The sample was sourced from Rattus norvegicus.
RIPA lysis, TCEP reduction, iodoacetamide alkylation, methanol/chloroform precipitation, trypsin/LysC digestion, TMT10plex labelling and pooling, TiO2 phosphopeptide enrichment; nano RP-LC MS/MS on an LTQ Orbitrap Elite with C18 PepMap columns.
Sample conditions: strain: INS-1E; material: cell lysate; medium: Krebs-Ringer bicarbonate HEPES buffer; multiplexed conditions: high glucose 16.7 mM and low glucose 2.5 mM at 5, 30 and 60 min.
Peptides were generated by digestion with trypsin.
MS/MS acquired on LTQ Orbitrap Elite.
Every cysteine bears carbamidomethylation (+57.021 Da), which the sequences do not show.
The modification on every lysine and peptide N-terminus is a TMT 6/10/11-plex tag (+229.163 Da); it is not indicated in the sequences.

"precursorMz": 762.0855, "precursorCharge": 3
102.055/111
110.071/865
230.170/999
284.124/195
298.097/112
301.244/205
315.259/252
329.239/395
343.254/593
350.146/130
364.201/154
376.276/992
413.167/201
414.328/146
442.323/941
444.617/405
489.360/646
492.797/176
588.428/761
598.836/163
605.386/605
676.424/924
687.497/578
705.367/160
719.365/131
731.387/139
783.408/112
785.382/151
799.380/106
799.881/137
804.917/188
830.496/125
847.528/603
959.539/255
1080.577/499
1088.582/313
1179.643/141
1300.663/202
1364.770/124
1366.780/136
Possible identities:
- VLYAPGEEPDHCVVIK - very strong, 99%
Molecular formula: C98[13C]8H168N22[15N]2O29S
Theoretical neutral mass: 2283.2339 Da
Precursor mass error: +0.3 ppm
Bonds covered: 13 of 15
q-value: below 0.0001
Taxon: Rattus norvegicus
Peaks accounted for: imm. E at 102.055; imm. H at 110.071; intact tag at 230.170; PGE internal at 284.124; HC internal at 298.097; a1 at 301.244; b1 at 329.239; PDH internal at 350.146; y1 at 376.276; PGEE internal at 413.167; a2 at 414.328; b2 at 442.323; y2 at 489.360; y6(2+) at 492.797; y3 at 588.428; y8(2+) at 598.836; b3 at 605.386; b4 at 676.424; y4 at 687.497; b11(2+) at 719.365; b12(2+) at 799.380; b12(2+) M+1 at 799.881; y12(2+) at 804.917; b6 at 830.496; y5 at 847.528; b7 at 959.539; b8 at 1088.582; y8-NH3 at 1179.643; b10 at 1300.663